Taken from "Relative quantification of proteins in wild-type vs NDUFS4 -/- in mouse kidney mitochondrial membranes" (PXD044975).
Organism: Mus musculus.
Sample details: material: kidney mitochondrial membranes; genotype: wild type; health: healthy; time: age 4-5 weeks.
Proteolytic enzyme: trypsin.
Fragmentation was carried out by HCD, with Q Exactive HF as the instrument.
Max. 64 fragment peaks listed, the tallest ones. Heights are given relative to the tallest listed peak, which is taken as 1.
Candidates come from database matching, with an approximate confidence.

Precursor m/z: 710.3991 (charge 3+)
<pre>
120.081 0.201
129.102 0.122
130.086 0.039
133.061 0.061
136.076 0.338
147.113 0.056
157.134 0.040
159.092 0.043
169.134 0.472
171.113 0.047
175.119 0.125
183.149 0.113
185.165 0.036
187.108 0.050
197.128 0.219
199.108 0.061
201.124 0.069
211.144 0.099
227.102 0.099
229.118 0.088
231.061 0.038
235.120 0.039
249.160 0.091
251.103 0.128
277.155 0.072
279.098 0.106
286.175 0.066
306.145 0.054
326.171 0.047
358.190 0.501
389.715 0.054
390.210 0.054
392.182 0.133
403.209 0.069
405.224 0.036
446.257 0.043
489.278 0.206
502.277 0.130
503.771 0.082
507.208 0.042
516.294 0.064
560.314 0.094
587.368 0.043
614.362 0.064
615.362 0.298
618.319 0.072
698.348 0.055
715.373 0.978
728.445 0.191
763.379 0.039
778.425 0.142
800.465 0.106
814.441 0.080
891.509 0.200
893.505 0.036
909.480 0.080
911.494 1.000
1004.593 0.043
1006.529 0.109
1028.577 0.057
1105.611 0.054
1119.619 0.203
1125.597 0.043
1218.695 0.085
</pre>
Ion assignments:
m/z 175.12: y1 +R
m/z 390.21: y3 +QS
m/z 489.28: y4 +V
m/z 618.32: y5 +E
m/z 715.37: y6 +P
m/z 358.19: y6^2
m/z 814.44: y7 +V
m/z 911.49: y8 +P
m/z 1125.60: y10 +DV
m/z 211.14: b2 +LP
m/z 516.29: b5 +PHA
m/z 615.36: b6 +V
m/z 728.45: b7 +I
m/z 891.51: b8 +Y
m/z 446.26: b8^2
m/z 1004.59: b9 +I
m/z 1119.62: b10 +D
m/z 560.31: b10^2
m/z 1218.70: b11 +V
m/z 698.35: y6-NH3
m/z 183.15: a2
m/z 587.37: a6
m/z 169.13: int VP-CO
m/z 171.11: int AV
m/z 197.13: int VP
m/z 199.11: int PE-CO
m/z 201.12: int ID-CO
m/z 227.10: int PE
m/z 229.12: int ID
m/z 235.12: int PH
m/z 249.16: int IY-CO
m/z 277.16: int IY
m/z 326.17: int VPE
m/z 392.18: int YID
m/z 403.21: int PPHA
m/z 405.22: int PHAV
m/z 502.28: int PPHAV
m/z 136.08: Imm-Y
Likeliest peptide: LPPHAVIYIDVPVPEVQSR, probability 0.99
Mods: none
Calculated monoisotopic mass: 2128.1681 Da
Precursor error: +3.5 ppm
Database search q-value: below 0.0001
From protein: NADH dehydrogenase [ubiquinone] 1 alpha subcomplex subunit 10, mitochondrial (Ndufa10, Q99LC3)
Protein positions: 199-217
Species: Mus musculus